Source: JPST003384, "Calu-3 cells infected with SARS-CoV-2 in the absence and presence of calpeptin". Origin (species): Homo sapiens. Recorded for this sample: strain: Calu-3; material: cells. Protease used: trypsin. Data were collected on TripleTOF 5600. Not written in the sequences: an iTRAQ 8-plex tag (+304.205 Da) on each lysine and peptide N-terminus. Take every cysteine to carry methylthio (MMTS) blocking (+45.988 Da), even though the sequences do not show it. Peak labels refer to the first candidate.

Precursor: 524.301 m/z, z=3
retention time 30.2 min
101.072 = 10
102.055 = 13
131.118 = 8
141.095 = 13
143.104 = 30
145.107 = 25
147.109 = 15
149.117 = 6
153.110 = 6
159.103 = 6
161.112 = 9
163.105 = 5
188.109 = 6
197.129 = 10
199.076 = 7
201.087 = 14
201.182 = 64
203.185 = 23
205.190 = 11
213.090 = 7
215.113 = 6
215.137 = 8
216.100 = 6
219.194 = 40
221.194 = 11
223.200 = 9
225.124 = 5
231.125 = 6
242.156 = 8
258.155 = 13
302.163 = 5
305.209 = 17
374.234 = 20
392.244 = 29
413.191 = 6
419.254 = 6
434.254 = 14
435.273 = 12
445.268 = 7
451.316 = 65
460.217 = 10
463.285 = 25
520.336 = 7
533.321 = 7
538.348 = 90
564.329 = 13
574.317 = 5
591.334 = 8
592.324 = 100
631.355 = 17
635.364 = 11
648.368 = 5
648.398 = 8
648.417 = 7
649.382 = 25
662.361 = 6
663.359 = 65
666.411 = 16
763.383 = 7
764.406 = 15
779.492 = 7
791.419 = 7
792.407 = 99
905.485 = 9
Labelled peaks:
m/z 451.32: y1+
m/z 538.35: y2+
m/z 666.41: y3+
m/z 779.49: y4+
m/z 392.24: b1+
m/z 463.29: b2+
m/z 592.32: b3+
m/z 663.36: b4+
m/z 792.41: b5+
m/z 905.49: b6+
m/z 520.34: y2-H2O+
m/z 648.40: y3-H2O+
m/z 649.38: y3-NH3+
m/z 445.27: b2-H2O+
m/z 574.32: b3-H2O+
m/z 564.33: a3+
m/z 635.36: a4+
m/z 764.41: a5+
m/z 201.09: int. AE
m/z 216.10: int. QS
m/z 101.07: Q immonium
m/z 102.06: E immonium
m/z 305.21: cleaved tag
Suggested sequence: SAEAELQSK, high
PTMs: only the fixed ones
Formula: C53[13C]14H115N17[15N]2O23
Calculated mass: 1569.8824 Da
Share of listed intensity explained: 57%
Bond coverage: 8 of 8
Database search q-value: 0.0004
From protein: Plectin (PLEC, Q15149)
Protein's organism: Homo sapiens
Neutral mass: 1569.881 Da